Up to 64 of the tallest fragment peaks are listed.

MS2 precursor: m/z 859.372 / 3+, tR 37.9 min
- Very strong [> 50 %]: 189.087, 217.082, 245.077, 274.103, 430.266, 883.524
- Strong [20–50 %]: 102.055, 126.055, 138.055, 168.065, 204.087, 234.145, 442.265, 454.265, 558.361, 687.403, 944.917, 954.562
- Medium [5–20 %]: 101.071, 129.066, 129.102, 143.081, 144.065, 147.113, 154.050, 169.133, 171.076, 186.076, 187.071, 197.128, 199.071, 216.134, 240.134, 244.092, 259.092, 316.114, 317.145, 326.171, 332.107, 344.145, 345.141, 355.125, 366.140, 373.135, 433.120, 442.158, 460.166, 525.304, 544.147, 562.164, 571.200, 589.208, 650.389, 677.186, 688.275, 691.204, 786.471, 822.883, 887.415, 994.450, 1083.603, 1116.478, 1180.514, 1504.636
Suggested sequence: SEGADEVDESDDDEEAPVEKPVSK
Probability: 0.99
Modifications: none
Calculated mass: 2575.0933 Da
Intensity explained: 78%
Backbone bonds with an ion: 16 of 23
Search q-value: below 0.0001
Taxon: Drosophila melanogaster
Residues whose order the peaks leave open: S1-E2, D8-E9, S10-E14, P21-V22
Peak assignments:
101.071: int GA-CO
102.055: Imm-E
129.066: int GA
129.102: y1-H2O
147.113: y1
169.133: int PV-CO
187.071: int EG
189.087: a2
197.128: int PV
199.071: b2-H2O
216.134: y2-H2O
217.082: b2
234.145: y2
244.092: int GAD
245.077: int DE
259.092: int EE
274.103: b3
316.114: int ADE
317.145: a4
326.171: int PVE
332.107: int DES
344.145: int DEV
345.141: b4
373.135: int EGAD
430.266: y4
433.120: int SDDD
442.158: b5-H2O
442.265: y8(2+)
454.265: int PVEK
460.166: b5
558.361: y5
571.200: b6-H2O
589.208: b6
650.389: int PVEKPV
687.403: y6
688.275: b7
786.471: y7
822.883: y15(2+)
883.524: y8
944.917: y17(2+)
954.562: y9
994.450: y18(2+)
1083.603: y10
1116.478: y20(2+)
1180.514: y22(2+)

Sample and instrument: Material from Drosophila melanogaster was analysed. The proteins underwent trypsin digestion. The fragmentation method was HCD, and the measurements were made on Q Exactive.